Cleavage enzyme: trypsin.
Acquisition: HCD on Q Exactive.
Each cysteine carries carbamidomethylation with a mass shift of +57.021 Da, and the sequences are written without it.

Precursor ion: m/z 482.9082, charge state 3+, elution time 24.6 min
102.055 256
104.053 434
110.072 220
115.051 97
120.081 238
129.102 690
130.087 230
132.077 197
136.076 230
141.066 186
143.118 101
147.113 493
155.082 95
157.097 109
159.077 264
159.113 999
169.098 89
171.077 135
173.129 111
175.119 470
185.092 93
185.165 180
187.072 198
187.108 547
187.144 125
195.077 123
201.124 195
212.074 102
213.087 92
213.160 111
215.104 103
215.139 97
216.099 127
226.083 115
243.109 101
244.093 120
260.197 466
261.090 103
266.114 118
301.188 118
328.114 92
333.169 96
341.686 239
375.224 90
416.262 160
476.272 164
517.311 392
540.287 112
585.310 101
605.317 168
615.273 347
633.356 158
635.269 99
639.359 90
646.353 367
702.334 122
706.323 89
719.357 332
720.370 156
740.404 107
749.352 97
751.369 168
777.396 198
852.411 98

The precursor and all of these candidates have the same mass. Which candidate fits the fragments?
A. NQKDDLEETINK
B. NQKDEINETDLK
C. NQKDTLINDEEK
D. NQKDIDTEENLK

Select B (NQKDEINETDLK). The counts of b and y ions that match are 2 for A, 8 for B, 2 for C and 3 for D.

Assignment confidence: secure
Fragment assignments:
147.113	y1
260.197	y2
375.224	y3
476.272	y4
605.317	y5
719.357	y6
243.109	b2
615.273	b5
129.102	y1-H2O
130.087	y1-NH3
702.334	y6-NH3
226.083	b2-NH3
102.055	imm. E